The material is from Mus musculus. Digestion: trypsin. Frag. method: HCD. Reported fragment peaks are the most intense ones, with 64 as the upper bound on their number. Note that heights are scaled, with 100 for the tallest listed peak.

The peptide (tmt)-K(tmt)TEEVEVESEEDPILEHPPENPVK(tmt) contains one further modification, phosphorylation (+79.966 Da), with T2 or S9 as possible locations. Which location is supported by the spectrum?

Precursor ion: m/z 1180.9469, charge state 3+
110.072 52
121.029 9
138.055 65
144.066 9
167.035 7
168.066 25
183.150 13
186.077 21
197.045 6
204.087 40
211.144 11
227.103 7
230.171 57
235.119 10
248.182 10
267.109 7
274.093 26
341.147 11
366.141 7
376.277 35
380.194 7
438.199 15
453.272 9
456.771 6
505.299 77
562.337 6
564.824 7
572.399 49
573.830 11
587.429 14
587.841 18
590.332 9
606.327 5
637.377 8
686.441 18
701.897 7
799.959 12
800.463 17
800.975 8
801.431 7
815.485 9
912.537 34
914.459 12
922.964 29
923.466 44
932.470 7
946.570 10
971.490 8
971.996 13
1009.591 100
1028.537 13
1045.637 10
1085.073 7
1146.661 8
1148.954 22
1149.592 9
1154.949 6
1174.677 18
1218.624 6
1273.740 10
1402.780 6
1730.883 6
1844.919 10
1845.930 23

Ion(s) b6²⁺ at 587.841, b5 at 1045.637 and b6 at 1174.677: match for S9, no match for T2. Modification site S9, peptide (tmt)-K(tmt)TEEVEVES(ph)EEDPILEHPPENPVK(tmt).

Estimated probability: 0.99
Matched peaks: [(1009.591, "y7"), (505.299, "y7²⁺"), (230.171, "intact tag"), (110.072, "imm. H"), (572.399, "y3"), (923.466, "b12-H3PO4²⁺ iso1"), (376.277, "y1"), (912.537, "y6"), (922.964, "b12-H3PO4²⁺"), (1845.930, "b12-H3PO4 iso1"), (686.441, "y4"), (1174.677, "b6"), (587.841, "b6²⁺"), (800.463, "y12²⁺ iso1"), (438.199, "internal PPEN"), (587.429, "b1"), (971.996, "b13-H3PO4²⁺ iso1"), (183.150, "internal PI-CO"), (799.959, "y12²⁺"), (211.144, "internal PI"), (341.147, "internal PEN"), (573.830, "y8²⁺"), (1045.637, "b5"), (946.570, "b4"), (235.119, "internal HP"), (1844.919, "b12-H3PO4"), (1273.740, "b7"), (815.485, "y5"), (453.272, "internal PILE"), (590.332, "internal PILEH"), (1146.661, "y8"), (637.377, "b7²⁺"), (971.490, "b13-H3PO4²⁺"), (701.897, "b8²⁺"), (380.194, "internal LEH"), (227.103, "internal PE"), (267.109, "internal EH"), (564.824, "y8-H2O²⁺"), (1402.780, "b8"), (456.771, "y6²⁺")]